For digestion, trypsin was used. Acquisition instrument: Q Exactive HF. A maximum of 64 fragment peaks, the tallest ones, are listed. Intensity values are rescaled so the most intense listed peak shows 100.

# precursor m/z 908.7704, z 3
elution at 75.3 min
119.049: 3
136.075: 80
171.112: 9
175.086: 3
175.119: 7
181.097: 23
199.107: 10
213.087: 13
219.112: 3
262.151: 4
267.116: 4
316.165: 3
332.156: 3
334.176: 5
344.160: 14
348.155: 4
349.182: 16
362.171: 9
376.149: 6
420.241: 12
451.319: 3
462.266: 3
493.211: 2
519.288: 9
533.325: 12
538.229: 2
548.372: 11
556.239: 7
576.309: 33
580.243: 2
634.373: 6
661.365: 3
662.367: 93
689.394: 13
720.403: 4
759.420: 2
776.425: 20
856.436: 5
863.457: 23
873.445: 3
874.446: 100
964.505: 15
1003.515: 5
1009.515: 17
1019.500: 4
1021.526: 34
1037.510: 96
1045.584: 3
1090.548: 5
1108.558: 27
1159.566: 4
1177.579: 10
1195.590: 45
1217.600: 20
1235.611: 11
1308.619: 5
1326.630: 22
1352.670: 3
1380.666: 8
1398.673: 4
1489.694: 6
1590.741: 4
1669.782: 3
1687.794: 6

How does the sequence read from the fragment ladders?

Precursor neutral mass is 2723.289 Da (m/z 908.7704, charge state 3+).

y series, read from the C-terminus, starting from water plus a proton (19.018):
y1 175.119: +156.101 = R
y2 262.151: +87.032 = S
y3 349.182: +87.031 = S
y4 462.266: +113.084 = L/I
y5 519.288: +57.022 = G
y6 576.309: +57.021 = G
y7 689.394: +113.085 = L/I
y8 776.425: +87.031 = S
y9 863.457: +87.032 = S
y10 964.505: +101.048 = T
y11 1021.526: +57.021 = G
y12 1108.558: +87.032 = S
y13 1195.590: +87.032 = S
y14 1326.630: +131.040 = M
y15 1489.694: +163.064 = Y
y16 1590.741: +101.047 = T
y17 1687.794: +97.053 = P
From the end of the y ladder to the whole peptide (MH+): 1036.50 = residues left unassigned

b series, N-terminal end first, starting from the mass of a proton (1.007):
b1 420.241: +419.234 = D with the terminal +304.21
b2 533.325: +113.084 = L/I
b3 662.367: +129.042 = E
b4 759.420: +97.053 = P
b5 874.446: +115.026 = D
b6 1037.510: +163.064 = Y
b8 1235.611: +198.101 = a gap (could be P + T, in either order)
b9 1398.673: +163.062 = Y

We match the spectrum to [TMTpro]-DLEPDYPTYMSSGTSSIGGISSR, calculated mass 2723.292 Da. The steps do not tell L from I, so the letters chosen there are not shown by the ladders.

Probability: 0.99
Explained peaks: Y immonium (136.08), internal IG (171.11), y1 (175.12), internal PT-18 (181.10), internal PT (199.11), internal PD (213.09), y2 (262.15), y3-17 (332.16), internal YPT-18 (344.16), y3 (349.18), internal YPT (362.17), internal PDY (376.15), b1 (420.24), y4 (462.27), internal PTYM (493.21), y5 (519.29), b2 (533.33), y6 (576.31), internal PTYMS (580.24), a3 (634.37), b3 (662.37), y7 (689.39), b4 (759.42), y8 (776.43), b5-18 (856.44), y9 (863.46), b5 (874.45), y10 (964.51), y11-18 (1003.52), a6 (1009.52), b6-18 (1019.50), y11 (1021.53), b6 (1037.51), y12-18 (1090.55), y12 (1108.56), y13-18 (1177.58), y13 (1195.59), b8-18 (1217.60), b8 (1235.61), y14-18 (1308.62), y14 (1326.63), b9-18 (1380.67), b9 (1398.67), y15 (1489.69), y16 (1590.74), y17-18 (1669.78), y17 (1687.79)